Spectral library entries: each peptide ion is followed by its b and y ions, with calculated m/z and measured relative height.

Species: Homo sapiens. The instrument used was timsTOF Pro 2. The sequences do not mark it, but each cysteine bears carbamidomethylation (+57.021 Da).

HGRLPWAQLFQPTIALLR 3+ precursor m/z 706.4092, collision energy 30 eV
392.258 ... 999 "y7++"
473.754 ... 869 "b8++"
530.296 ... 882 "b9++"
603.830 ... 441 "b10++"
667.859 ... 818 "b11++"
766.910 ... 454 "b13++"
783.509 ... 818 "y7+"
911.567 ... 467 "y8+"
1058.636 ... 130 "y9+"
1059.585 ... 143 "b9+"
1171.720 ... 415 "y10+"

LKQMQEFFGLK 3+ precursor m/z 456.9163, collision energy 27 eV
317.218 ... 147 "y3+"
464.287 ... 999 "y4+"
555.276 ... 505 "b9++"
611.355 ... 389 "y5+"
740.398 ... 273 "y6+"
1127.555 ... 515 "y9+"

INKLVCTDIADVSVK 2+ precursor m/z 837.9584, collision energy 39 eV
246.181 ... 105 "y2+"
333.213 ... 638 "y3+"
356.229 ... 124 "b3+"
432.282 ... 761 "y4+"
469.313 ... 542 "b4+"
547.309 ... 571 "y5+"
568.382 ... 552 "b5+"
618.346 ... 685 "y6+"
728.412 ... 428 "b6+"
731.430 ... 485 "y7+"
829.460 ... 124 "b7+"
846.457 ... 105 "y8+"
944.487 ... 295 "b8+"
947.504 ... 390 "y9+"
1057.571 ... 219 "b9+"
1107.535 ... 999 "y10+"
1128.608 ... 342 "b10+"
1206.604 ... 628 "y11+"
1243.635 ... 590 "b11+"
1319.688 ... 361 "y12+"
1342.703 ... 143 "b12+"

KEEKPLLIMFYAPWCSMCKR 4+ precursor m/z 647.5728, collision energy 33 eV
341.162 ... 320 "y5++"
363.213 ... 612 "b6++"
387.187 ... 460 "b3+"
421.177 ... 123 "y6++"
476.297 ... 393 "b8++"
514.217 ... 600 "y7++"
515.282 ... 421 "b4+"
541.818 ... 342 "b9++"
562.744 ... 612 "y8++"
598.262 ... 999 "y9++"
615.352 ... 253 "b10++"
679.794 ... 146 "y10++"
681.317 ... 286 "y5+"
725.419 ... 202 "b6+"
753.328 ... 129 "y11++"
838.503 ... 129 "b7+"
841.348 ... 354 "y6+"
1027.427 ... 135 "y7+"
1037.001 ... 427 "y16++"
1124.480 ... 56 "y8+"
1195.517 ... 219 "y9+"
1358.580 ... 196 "y10+"
1392.760 ... 185 "b11+"

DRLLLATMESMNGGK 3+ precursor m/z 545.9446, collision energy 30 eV
375.199 ... 359 "y4+"
498.303 ... 295 "b4+"
593.271 ... 999 "y6+"
611.388 ... 500 "b5+"
682.425 ... 128 "b6+"
722.314 ... 333 "y7+"
783.472 ... 717 "b7+"
853.354 ... 897 "y8+"